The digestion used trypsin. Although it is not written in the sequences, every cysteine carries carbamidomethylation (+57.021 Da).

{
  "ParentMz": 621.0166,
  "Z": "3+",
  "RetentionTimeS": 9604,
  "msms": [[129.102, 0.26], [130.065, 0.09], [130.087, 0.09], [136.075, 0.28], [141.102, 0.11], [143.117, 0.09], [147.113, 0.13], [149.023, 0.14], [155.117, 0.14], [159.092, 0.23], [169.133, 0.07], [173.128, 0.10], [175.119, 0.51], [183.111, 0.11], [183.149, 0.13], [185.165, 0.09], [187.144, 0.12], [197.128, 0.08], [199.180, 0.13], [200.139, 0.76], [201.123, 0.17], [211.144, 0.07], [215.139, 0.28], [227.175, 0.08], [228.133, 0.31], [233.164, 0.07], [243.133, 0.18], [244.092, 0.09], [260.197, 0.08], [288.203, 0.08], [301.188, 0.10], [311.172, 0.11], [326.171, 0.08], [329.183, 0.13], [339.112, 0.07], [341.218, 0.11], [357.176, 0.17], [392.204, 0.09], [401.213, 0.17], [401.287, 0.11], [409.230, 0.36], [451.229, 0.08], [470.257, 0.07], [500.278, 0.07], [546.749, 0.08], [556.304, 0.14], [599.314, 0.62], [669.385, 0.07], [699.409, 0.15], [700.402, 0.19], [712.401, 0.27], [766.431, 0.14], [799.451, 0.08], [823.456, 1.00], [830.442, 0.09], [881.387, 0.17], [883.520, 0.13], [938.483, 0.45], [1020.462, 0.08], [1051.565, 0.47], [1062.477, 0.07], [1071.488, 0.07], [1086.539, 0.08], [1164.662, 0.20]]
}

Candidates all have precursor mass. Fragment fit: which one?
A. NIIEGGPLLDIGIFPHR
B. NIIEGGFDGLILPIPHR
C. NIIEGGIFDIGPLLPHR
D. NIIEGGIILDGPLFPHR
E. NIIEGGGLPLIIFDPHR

Answer: D

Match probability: 99%
Assigned peaks: y1 (175.119) | y3 (409.230) | y4 (556.304) | y5 (669.385) | y6 (766.431) | y7 (823.456) | y8 (938.483) | y9 (1051.565) | y10 (1164.662) | b2 (228.133) | b3 (341.218) | b4 (470.257) | y3-NH3 (392.204) | a2 (200.139) | PL-CO internal (183.149) | II-CO internal (199.180) | PL internal (211.144) | IE-CO internal (215.139) | II internal (227.175) | IE internal (243.133) | EGG internal (244.092) | IEGG internal (357.176)